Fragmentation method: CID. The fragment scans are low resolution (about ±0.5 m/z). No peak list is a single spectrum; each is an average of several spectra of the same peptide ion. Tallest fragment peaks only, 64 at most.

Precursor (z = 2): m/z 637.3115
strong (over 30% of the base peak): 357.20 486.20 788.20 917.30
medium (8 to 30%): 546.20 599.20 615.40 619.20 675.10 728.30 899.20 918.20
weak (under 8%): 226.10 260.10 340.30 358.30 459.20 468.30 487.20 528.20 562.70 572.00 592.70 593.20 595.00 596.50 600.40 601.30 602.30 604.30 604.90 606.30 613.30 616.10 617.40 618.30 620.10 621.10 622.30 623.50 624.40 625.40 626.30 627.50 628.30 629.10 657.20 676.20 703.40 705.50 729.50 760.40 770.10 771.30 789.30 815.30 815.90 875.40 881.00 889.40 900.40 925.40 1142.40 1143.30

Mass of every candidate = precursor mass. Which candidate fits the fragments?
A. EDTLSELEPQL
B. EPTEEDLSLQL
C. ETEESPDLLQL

Option A, EDTLSELEPQL. Count the b and y ions that match: 12 for A, 2 for B and 5 for C.

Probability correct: 99%
Labelled peaks: y2 at 260.10, y3 at 357.20, y4 at 486.20, y5 at 599.20, y6 at 728.30, y7 at 815.30, b4 at 459.20, b5 at 546.20, b6 at 675.10, b7 at 788.20, b8 at 917.30, b10 at 1142.40, b5-H2O at 528.20, b6-H2O at 657.20, b8-H2O at 899.20, p-H2O 2+ at 628.30, y3 isotope at 358.30, y4 isotope at 487.20, b6 isotope at 676.20, b7 isotope at 789.30, b8 isotope at 918.20, b10 isotope at 1143.30